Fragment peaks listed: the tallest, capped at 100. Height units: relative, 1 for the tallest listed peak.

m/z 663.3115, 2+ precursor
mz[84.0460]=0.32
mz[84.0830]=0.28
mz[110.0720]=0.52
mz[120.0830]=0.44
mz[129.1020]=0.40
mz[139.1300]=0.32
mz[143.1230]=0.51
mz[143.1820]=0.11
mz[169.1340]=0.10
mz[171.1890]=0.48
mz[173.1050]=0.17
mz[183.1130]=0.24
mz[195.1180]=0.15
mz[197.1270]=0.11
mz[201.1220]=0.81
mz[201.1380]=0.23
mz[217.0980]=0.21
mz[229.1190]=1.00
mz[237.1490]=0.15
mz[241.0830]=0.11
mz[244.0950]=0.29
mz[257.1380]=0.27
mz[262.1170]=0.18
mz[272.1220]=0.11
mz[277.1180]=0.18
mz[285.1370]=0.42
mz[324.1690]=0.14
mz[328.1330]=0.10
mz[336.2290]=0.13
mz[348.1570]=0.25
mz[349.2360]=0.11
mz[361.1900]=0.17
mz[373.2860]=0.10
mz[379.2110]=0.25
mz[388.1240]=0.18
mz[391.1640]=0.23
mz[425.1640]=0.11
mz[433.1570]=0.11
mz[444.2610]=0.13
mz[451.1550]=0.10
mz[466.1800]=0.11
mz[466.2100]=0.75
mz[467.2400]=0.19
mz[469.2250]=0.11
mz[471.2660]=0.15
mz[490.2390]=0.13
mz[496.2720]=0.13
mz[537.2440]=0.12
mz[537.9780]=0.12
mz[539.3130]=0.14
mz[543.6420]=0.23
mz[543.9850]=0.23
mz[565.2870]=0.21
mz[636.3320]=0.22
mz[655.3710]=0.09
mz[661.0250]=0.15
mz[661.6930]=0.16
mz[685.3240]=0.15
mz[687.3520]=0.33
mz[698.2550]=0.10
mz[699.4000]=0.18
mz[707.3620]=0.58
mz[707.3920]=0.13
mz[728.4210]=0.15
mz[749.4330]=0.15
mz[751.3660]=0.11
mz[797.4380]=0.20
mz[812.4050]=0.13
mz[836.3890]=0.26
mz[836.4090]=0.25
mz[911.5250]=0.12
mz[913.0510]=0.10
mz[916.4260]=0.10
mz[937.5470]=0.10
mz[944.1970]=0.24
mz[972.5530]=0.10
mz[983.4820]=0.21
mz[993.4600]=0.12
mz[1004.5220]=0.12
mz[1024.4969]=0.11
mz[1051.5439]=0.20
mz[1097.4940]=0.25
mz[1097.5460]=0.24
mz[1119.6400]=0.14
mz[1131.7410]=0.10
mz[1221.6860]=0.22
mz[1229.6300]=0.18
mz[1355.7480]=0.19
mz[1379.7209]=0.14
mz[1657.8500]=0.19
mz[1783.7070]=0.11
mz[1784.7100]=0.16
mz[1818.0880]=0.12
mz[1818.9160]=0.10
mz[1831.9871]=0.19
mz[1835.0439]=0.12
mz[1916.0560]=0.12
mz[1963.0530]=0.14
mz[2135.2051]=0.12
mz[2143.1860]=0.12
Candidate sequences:
1. VENFEAAVHFY	90%
Mods: none; Calculated monoisotopic mass: 1324.6088 Da; Explained intensity: 29%; Bond coverage: 5 of 10; Protein: Small glutamine-rich tetratricopeptide repeat-containing protein alpha (SGTA, O43765); Location: 104-114; Organism: Homo sapiens; Order not shown by the fragments: V1-E2, N3-F4, H9-Y11
Peak identities: 466.2100 (y(3) +HFY), 565.2870 (y(4) +V), 707.3620 (y(6) +AA), 836.3890 (y(7) +E), 1097.4940 (y(9) +NF), 229.1190 (b(2) +VE), 490.2390 (b(4) +NF), 201.1220 (a(2)), 348.1570 (internal FEA), 379.2110 (internal AAVH), 391.1640 (internal ENF), 84.0460 (immonium E-H2O), 110.0720 (immonium H), 120.0830 (immonium F)

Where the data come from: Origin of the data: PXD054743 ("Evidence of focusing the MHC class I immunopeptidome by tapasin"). The sample analysed here came from Homo sapiens. The sample: strain: LCL 721.220; material: B-lymphoblast cell line; genotype: HLA-B*44:02 with tapasin; extract: MHC class I immunoaffinity purified peptides, acid eluted; fraction: 5. The peptides were measured without protease digestion. MS instrument: TripleTOF 5600.